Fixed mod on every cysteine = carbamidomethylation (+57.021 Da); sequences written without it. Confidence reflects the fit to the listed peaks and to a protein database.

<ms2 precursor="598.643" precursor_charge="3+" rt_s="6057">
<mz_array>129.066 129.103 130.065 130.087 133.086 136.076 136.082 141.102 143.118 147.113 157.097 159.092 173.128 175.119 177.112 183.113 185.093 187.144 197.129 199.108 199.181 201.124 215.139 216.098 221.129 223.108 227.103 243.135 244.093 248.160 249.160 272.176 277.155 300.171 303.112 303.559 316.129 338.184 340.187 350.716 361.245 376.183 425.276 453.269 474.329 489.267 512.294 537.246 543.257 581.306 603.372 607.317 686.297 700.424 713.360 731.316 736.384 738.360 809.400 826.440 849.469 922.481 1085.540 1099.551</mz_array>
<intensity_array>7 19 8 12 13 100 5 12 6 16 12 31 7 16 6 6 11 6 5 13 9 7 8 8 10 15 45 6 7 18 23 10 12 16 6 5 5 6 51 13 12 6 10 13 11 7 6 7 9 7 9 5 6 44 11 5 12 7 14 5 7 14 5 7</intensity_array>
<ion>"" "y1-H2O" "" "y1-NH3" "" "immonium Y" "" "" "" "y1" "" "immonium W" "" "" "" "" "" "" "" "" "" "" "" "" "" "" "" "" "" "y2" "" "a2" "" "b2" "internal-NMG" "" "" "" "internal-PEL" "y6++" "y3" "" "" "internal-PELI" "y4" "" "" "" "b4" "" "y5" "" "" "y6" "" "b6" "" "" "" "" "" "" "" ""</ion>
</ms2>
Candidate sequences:
* LWENMGLSYPELITK: 0.99
Modifications: none | Theoretical neutral mass: 1792.9070 Da | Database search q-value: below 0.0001 | Taxon: Staphylococcus aureus | Precursor neutral mass: 1792.907 Da | Residues the ladder does not order: L1-W2, E3-N4, M5-G6, L7-Y9

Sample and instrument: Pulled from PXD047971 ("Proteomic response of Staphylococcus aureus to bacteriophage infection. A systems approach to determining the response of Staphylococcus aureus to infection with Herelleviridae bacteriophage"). The analysed material came from Staphylococcus aureus. The proteins had been digested by trypsin. The peptides were measured on Q Exactive HF.